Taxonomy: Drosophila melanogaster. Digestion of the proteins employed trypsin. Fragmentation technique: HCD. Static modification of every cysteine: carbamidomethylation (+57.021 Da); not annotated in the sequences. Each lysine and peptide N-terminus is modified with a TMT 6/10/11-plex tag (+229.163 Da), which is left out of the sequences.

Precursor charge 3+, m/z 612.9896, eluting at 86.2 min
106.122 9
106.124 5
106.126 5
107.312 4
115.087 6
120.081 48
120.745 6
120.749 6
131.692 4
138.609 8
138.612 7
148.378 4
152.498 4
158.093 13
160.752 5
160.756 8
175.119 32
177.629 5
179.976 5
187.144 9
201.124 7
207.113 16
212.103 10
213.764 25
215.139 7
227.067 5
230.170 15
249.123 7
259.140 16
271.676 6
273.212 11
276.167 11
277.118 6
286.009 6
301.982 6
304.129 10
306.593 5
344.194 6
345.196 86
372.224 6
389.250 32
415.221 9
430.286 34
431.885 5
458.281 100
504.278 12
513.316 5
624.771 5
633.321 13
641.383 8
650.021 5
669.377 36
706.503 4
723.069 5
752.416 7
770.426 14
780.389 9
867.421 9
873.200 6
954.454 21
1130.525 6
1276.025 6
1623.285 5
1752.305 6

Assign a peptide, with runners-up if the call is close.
{"DIPNTLSSFEDLTR": "99%"}

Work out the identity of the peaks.
y1 (175.119) | y2 (276.167) | y3 (389.250) | y4 (504.278) | y5 (633.321) | y6 (780.389) | y7 (867.421) | y8 (954.454) | b1 (345.196) | b2 (458.281) | b4 (669.377) | b5 (770.426) | y1-NH3 (158.093) | y2-NH3 (259.140) | y3-NH3 (372.224) | b5-H2O (752.416) | a2 (430.286) | a4 (641.383) | internal-TL-CO (187.144) | internal-LS (201.124) | internal-PN (212.103) | internal-TL (215.139) | internal-FE-CO (249.123) | internal-FE (277.118) | imm(F) (120.081) | cleaved tag (230.170)